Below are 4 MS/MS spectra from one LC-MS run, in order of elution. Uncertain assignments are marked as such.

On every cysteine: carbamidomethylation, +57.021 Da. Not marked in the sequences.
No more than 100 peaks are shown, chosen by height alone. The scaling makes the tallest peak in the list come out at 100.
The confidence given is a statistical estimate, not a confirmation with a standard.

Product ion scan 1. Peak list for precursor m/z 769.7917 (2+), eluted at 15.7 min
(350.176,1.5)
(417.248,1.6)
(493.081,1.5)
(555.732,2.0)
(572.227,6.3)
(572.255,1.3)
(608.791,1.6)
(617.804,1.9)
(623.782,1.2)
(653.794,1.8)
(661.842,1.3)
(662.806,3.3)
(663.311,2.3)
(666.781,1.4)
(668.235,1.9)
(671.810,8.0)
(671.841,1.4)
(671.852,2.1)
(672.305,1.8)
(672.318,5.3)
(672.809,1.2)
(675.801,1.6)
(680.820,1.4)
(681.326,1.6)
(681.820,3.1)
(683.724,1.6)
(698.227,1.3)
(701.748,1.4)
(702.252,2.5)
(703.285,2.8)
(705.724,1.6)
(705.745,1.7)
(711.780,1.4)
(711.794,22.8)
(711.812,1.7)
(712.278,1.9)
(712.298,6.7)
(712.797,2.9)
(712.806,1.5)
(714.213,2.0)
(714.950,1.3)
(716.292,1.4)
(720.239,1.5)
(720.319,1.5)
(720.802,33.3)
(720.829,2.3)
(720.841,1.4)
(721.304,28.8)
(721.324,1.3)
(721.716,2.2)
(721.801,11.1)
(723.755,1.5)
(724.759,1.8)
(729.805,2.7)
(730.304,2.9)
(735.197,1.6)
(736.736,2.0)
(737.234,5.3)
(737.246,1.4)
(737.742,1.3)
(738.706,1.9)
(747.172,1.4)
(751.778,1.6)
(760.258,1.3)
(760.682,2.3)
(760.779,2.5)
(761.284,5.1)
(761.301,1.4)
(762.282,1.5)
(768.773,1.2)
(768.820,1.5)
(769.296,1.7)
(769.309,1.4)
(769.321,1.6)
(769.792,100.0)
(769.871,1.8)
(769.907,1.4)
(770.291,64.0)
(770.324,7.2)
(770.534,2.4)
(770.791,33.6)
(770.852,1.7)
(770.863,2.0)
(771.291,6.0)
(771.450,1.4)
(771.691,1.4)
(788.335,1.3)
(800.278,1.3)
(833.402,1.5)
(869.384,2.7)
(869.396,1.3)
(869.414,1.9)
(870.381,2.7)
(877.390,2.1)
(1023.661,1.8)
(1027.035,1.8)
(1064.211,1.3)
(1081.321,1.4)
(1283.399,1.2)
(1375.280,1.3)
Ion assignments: 417.248 y3+; 572.227 b5-H3PO4+; 720.802 p-H3PO4++; 721.304 p-H3PO4++ iso1; 721.801 p-H3PO4++ iso2; 760.779 p-H2O++; 761.284 p-NH3++; 769.792 p++; 770.291 p++ iso1; 770.791 p++ iso2; 771.291 p++ iso3; 869.384 y7+; 870.381 y7+ iso1
Likeliest peptide: GRECS[Phospho]PTSS[Phospho]LER - 55%; or GRECS[Phospho]PTS[Phospho]SLER - 20%; or GRECS[Phospho]PT[Phospho]SSLER - 10%

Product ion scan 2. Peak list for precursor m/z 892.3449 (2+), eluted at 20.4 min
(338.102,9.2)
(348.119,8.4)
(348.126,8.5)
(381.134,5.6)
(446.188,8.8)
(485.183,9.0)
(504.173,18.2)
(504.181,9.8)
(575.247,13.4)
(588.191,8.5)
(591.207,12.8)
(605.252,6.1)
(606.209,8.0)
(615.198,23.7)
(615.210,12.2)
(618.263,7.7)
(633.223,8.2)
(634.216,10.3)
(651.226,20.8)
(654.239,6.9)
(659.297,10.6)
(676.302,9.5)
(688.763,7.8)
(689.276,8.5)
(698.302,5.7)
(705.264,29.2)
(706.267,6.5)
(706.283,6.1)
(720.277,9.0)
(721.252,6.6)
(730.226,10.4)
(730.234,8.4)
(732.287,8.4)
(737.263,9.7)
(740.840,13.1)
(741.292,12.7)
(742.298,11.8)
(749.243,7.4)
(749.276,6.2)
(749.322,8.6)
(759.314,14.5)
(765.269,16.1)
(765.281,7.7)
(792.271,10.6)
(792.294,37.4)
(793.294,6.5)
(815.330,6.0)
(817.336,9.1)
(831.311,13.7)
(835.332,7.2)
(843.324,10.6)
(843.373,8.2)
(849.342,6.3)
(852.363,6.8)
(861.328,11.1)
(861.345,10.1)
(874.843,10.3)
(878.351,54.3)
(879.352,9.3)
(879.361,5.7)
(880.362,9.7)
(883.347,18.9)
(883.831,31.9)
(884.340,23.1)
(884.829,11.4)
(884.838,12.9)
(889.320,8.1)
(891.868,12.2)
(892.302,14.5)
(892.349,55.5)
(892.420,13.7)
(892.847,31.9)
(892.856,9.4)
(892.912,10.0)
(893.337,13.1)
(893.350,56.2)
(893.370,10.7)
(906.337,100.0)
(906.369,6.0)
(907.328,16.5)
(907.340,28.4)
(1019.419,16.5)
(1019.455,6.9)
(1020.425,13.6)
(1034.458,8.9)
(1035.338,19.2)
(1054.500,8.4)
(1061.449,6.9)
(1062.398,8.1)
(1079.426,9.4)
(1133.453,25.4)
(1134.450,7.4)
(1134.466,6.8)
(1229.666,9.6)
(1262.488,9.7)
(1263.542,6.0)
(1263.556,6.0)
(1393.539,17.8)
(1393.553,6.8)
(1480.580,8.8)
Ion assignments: 504.173 b5-H2O+; 633.223 b6-H2O+; 651.226 b6+; 688.763 y11-NH3++; 705.264 y5+; 706.267 y5+ iso1; 732.287 y12-NH3++; 765.269 b7+; 792.294 y6+; 793.294 y6+ iso1; 843.373 p-H3PO4++; 861.328 b8-NH3+; 878.351 b8+; 879.352 b8+ iso1; 879.361 b8+ iso1; 880.362 b8+ iso2; 883.347 p-H2O++; 883.831 p-NH3++; 884.340 p-NH3++ iso1; 884.838 p-NH3++ iso2; 889.320 y7-NH3+; 892.349 p++; 892.847 p++ iso1; 892.856 p++ iso1; 906.337 y7+; 907.340 y7+ iso1; 1019.419 y8+; 1020.425 y8+ iso1; 1062.398 b10-NH3+; 1079.426 b10+; 1133.453 y9+; 1134.450 y9+ iso1; 1134.466 y9+ iso1; 1262.488 y10+; 1393.539 y11+; 1480.580 y12+
Likeliest peptide: SSESMENINSGY[Phospho]ETR - 99%
Molecular formula: C67H107N20O33PS

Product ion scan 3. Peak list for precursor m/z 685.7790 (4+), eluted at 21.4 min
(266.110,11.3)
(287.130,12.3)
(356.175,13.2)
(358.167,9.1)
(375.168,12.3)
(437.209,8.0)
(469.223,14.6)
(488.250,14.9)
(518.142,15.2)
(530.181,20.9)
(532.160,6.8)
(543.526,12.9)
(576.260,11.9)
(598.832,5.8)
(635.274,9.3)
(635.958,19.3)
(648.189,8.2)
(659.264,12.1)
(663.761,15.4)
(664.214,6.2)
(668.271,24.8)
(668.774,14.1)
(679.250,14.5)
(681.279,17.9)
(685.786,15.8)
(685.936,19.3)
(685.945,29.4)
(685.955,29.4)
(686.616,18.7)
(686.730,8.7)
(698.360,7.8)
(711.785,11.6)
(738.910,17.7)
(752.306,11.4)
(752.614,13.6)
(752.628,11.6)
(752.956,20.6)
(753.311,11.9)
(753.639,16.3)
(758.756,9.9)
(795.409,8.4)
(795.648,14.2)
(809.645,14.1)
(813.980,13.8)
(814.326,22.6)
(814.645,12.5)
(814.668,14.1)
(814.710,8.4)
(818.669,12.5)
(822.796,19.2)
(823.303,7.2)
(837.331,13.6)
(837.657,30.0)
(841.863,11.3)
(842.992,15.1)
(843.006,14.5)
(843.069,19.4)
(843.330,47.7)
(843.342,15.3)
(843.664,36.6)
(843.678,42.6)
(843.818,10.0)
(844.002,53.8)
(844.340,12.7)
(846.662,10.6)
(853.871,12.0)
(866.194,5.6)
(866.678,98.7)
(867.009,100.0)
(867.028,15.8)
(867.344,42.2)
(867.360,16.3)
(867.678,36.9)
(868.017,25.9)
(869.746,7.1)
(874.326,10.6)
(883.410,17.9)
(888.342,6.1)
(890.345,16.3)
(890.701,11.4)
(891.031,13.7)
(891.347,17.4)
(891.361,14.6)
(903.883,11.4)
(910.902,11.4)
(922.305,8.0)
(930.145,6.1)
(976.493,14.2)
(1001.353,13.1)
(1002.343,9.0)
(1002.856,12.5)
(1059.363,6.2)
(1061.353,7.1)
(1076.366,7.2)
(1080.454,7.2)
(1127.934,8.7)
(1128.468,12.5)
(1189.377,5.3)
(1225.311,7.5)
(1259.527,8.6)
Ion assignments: 358.167 b5+; 530.181 y7++; 532.160 y3-NH3+; 664.214 y4+; 681.279 p-H2O++++; 752.306 y17+++; 758.756 y11++; 813.980 y19+++; 822.796 y12++; 823.303 y12++ iso1; 843.006 y20+++; 843.342 y20+++ iso1; 843.678 y20+++ iso2; 866.678 y21+++; 867.009 y21+++ iso1; 867.344 y21+++ iso2; 867.678 y21+++ iso3; 890.345 y22+++; 922.305 y6+; 1001.353 y15++; 1059.363 y7+; 1127.934 y17++
Likeliest peptide: AAASGQPRPEMQCPAEHEEDMY[Phospho]R - 99%
Molecular formula: C108H167N34O42PS3 | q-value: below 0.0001

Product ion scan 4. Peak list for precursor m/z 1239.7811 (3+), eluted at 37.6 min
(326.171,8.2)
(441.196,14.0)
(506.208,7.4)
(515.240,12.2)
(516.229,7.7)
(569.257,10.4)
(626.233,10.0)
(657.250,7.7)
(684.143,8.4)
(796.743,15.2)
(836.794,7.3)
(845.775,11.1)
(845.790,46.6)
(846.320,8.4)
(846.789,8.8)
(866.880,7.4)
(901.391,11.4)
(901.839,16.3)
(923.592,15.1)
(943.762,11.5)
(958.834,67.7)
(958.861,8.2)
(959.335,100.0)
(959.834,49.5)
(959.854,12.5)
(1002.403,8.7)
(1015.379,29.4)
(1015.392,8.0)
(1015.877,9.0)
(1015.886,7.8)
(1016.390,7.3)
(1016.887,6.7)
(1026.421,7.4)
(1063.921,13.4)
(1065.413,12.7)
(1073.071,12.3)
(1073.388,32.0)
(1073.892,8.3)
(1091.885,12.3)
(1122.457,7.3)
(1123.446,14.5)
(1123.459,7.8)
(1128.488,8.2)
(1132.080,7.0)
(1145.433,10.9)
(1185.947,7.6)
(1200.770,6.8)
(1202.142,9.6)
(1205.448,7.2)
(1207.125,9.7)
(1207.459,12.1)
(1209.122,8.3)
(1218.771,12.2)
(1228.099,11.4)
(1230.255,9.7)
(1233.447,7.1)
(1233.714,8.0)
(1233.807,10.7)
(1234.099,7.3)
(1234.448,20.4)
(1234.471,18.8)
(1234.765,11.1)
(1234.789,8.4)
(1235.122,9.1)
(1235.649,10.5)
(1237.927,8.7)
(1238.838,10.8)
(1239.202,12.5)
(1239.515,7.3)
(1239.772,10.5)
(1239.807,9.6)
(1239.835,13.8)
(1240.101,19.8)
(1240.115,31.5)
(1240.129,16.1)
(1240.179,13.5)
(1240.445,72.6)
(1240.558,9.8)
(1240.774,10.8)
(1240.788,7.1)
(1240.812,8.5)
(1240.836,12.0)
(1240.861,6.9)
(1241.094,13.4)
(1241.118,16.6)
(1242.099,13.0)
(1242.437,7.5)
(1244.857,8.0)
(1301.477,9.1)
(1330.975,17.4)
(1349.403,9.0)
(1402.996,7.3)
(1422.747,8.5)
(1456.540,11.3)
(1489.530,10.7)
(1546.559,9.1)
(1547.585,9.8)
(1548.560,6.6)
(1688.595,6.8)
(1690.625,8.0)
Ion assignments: 326.171 internal-DLP; 441.196 internal-PEVD; 506.208 y4+; 569.257 internal-PEVDGA; 626.233 b5+; 836.794 y15-H2O++; 845.790 y15++; 958.834 y17++; 959.335 y17++ iso1; 959.834 y17++ iso2; 1015.379 y18++; 1015.877 y18++ iso1; 1015.886 y18++ iso1; 1016.390 y18++ iso2; 1016.887 y18++ iso3; 1207.125 p-H3PO4+++; 1207.459 p-H3PO4+++ iso1; 1234.099 p-NH3+++; 1489.530 y27++; 1546.559 y28++; 1688.595 b15+
Likeliest peptide: FSEMMNNM[Oxidation]GGDEDVDLPEVDGADDDSQDS[Phospho]DDEK - 60%; or FSEMMNNM[Oxidation]GGDEDVDLPEVDGADDDS[Phospho]QDSDDEK - 30%

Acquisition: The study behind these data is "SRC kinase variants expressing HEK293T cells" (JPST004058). This one is from Homo sapiens. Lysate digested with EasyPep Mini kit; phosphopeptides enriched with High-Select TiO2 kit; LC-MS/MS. Recorded for this sample: strain: HEK293T; material: cell lysate; extract: TiO2 phosphopeptide enrichment. Proteolysis: trypsin.